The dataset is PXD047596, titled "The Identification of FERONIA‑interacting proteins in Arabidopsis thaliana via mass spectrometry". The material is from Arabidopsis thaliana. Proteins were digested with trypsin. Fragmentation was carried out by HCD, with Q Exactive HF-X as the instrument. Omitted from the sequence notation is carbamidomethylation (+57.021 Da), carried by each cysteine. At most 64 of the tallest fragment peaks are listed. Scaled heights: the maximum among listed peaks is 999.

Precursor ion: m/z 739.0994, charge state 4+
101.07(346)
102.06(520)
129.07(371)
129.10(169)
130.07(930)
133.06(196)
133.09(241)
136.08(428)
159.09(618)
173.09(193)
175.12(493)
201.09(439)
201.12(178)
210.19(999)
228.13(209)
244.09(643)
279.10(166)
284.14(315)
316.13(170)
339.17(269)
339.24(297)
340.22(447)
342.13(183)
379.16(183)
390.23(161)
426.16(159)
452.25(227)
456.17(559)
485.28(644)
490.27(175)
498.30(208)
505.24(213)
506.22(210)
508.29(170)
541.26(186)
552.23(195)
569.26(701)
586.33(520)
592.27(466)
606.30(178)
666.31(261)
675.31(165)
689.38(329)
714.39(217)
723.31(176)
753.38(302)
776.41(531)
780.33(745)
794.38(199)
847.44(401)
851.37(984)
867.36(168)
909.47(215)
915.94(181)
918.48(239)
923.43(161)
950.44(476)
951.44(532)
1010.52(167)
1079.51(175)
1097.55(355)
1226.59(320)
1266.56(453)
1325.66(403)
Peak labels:
102.06,imm. E
129.10,y1-H2O
136.08,imm. Y
159.09,imm. W
244.09,int(GAD)
342.13,int(PED)
390.23,y3
456.17,b4
541.26,a5
552.23,b5-NH3
569.26,b5
606.30,y5
666.31,b6
753.38,y6
909.47,y8
915.94,y17++
923.43,b8
1010.52,y9
1097.55,y10
1226.59,y11
1325.66,y12
Call: NPEDIPWAEAGADYVVESTGVFTDKDK
Confidence in the match: very strong
PTMs: none
Elemental formula: C131H193N31O47
Calculated mass: 2952.3665 Da
Precursor mass error: +0.7 ppm
Share of listed intensity explained: 31%
Bonds covered: 13 of 26
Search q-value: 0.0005
Neutral mass: 2952.368 Da